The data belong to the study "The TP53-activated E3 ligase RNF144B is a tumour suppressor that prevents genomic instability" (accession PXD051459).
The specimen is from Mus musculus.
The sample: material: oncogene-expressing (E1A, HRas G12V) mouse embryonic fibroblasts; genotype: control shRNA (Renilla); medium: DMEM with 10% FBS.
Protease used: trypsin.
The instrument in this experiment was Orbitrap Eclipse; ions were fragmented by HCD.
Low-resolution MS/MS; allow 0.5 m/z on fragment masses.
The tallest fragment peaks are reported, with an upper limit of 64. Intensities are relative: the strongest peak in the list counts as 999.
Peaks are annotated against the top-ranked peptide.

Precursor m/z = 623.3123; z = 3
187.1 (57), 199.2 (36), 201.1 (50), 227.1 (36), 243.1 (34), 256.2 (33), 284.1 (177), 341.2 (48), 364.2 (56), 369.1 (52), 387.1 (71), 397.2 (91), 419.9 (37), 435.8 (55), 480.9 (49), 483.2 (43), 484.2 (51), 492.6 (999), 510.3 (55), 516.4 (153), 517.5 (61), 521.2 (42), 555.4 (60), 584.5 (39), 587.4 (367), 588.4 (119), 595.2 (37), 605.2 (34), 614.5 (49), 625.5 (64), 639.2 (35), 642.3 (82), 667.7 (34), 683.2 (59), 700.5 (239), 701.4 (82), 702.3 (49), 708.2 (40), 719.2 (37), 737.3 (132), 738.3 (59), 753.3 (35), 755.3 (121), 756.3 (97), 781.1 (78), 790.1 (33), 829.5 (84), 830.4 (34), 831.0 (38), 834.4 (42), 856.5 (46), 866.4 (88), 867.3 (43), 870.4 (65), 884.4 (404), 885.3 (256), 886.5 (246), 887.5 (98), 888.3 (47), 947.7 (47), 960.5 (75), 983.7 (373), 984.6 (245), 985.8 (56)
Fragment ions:
737.3 → y6
884.4 → y7
983.7 → y8
755.3 → b13++
866.4 → y7-H2O
492.6 → b9++ or y8++
738.3 → y6 isotope
984.6 → y8 isotope
Best match: ELNARPM(ox)GVFMC(cam)SVLK
How sure: 0.95
Alternative assignments: -
Modifications: oxidation on M7 and carbamidomethylation on C12 | Elemental formula: C80H134N22O23S3 | Share of listed intensity explained: 37% | Cleavages seen: 4 of 15 | Protein's organism: Mus musculus | Measured neutral mass: 1866.915 Da